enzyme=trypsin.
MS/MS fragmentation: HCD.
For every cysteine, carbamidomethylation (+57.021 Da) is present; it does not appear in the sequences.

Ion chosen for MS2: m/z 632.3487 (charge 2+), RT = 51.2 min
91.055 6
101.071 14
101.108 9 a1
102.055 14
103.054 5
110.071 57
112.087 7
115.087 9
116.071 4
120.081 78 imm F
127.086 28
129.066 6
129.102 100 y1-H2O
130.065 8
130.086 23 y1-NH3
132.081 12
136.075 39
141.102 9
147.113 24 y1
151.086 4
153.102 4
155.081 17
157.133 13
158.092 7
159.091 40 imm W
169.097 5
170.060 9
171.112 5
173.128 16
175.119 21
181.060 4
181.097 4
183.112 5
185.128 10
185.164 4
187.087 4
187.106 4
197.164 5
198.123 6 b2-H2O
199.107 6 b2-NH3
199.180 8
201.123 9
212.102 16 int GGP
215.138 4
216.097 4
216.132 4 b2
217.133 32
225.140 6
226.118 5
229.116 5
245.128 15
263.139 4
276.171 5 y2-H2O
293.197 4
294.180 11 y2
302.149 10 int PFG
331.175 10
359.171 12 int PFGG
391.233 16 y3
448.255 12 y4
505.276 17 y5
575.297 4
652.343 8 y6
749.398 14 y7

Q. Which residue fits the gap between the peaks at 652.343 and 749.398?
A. The match is proline (P): gap 97.055, residue mass 97.053.

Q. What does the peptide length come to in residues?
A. 11 residues in total.

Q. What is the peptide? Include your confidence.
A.
* KSLWPFGGPFK (very strong, 99%)

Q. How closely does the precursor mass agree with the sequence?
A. Taking 632.3479 as the calculated m/z, the error equals +1.3 ppm.